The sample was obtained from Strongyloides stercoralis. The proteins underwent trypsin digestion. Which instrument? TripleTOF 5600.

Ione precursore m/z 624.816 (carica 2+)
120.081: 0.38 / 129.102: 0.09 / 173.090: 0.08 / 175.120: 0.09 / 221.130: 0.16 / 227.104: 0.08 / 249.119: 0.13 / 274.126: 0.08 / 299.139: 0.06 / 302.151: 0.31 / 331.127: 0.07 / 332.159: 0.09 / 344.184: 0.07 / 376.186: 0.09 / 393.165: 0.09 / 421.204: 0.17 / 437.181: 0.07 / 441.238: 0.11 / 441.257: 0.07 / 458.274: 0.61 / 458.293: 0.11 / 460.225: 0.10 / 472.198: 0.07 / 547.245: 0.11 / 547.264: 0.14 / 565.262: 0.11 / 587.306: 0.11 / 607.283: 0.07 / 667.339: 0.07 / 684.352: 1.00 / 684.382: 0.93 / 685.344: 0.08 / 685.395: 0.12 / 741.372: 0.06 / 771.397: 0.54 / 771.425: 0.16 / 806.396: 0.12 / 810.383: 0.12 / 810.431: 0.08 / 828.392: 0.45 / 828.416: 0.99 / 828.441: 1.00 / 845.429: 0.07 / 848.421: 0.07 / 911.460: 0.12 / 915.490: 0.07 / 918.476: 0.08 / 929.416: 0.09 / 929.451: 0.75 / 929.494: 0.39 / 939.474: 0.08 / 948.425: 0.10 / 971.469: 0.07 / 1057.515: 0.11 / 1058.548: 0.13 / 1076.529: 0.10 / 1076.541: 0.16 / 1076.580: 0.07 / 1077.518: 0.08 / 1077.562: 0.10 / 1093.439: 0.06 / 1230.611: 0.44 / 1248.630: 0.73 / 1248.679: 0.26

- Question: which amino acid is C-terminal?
  Arginine, i.e. R.

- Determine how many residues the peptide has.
  Length: 12 residues.

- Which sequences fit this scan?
  ATFTGSPEPSVR
Probability correct: 99%

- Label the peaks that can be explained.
  y1+ 175.120 | y4+ 458.274 | y5+ 587.306 | y7+ 771.397 | y8+ 828.416 | y9+ 929.451 | y10+ 1076.541 | b2+ 173.090 | b4+ 421.204 | b6+ 565.262 | y4-NH3+ 441.238 | y6-NH3+ 667.339 | y9-H2O+ 911.460 | b3-H2O+ 302.151 | b5-H2O+ 460.225 | b6-H2O+ 547.245 | immonium F 120.081